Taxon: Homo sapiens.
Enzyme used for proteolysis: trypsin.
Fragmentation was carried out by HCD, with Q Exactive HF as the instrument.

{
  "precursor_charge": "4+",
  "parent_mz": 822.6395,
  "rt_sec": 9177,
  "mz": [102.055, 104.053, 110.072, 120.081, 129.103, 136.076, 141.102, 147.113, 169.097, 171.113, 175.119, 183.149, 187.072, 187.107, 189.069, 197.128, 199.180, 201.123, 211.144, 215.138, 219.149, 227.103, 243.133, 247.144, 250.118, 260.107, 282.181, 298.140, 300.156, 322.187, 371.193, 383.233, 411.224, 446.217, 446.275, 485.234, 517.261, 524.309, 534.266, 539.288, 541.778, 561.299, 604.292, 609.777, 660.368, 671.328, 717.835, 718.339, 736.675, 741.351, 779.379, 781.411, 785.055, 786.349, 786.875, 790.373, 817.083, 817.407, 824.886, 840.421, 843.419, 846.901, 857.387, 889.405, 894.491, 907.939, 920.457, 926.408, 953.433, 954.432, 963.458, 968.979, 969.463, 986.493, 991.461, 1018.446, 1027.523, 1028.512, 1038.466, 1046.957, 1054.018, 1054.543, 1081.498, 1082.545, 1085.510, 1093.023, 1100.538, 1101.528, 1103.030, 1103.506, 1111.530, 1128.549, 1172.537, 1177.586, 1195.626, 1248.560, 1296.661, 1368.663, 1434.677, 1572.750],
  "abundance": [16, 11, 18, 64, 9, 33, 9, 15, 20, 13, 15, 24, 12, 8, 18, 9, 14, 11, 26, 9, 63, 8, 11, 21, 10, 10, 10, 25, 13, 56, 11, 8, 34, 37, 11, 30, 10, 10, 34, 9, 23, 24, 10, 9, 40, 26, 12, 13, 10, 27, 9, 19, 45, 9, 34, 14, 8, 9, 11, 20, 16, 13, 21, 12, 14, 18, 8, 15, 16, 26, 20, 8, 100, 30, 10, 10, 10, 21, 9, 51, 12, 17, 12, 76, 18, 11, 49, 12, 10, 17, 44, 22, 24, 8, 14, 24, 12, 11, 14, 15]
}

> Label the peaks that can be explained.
{"y1": 175.119, "y2": 322.187, "y4": 534.266, "y5": 671.328, "y6": 786.349, "y7": 857.387, "y9": 1085.510, "y10": 1248.560, "y12": 1434.677, "y12^2+": 717.835, "y14^2+": 824.886, "y15^2+": 889.405, "y17^2+": 1018.446, "y18^2+": 1046.957, "y19^2+": 1103.506, "y24^3+": 926.408, "b7": 741.351, "b8": 840.421, "b9": 969.463, "b9^2+": 485.234, "b10": 1082.545, "b10^2+": 541.778, "b11": 1195.626, "b28^3+": 1038.466, "b5-H2O^2+": 247.144, "b20-H2O^2+": 1093.023, "internal-VS-H2O": 169.097, "internal-IG": 171.113, "internal-GE": 187.072, "internal-VS": 187.107, "internal-EL-CO": 215.138, "internal-EL": 243.133, "internal-IGE": 300.156, "immonium E": 102.055, "immonium H": 110.072, "immonium F": 120.081, "immonium Y": 136.076, "y12^2+ M+1": 718.339}

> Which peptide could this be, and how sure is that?
LRPSGDDVELIGEEEDVSVYDIADHPDFR
Reliability: 99%
Competing matches: nothing close
Probable co-eluting peptide: LPAELQELPGLSHQYWSAPSDK, 3+, precursor 822.75. Ions: y1 147.113, b2 211.144, b3 282.181, b4 411.224, y5 517.261, b5 524.309, y6 604.292, b7 781.411, y7 790.373, b8 894.491, y8 953.433, y9 1081.498, y14 1572.750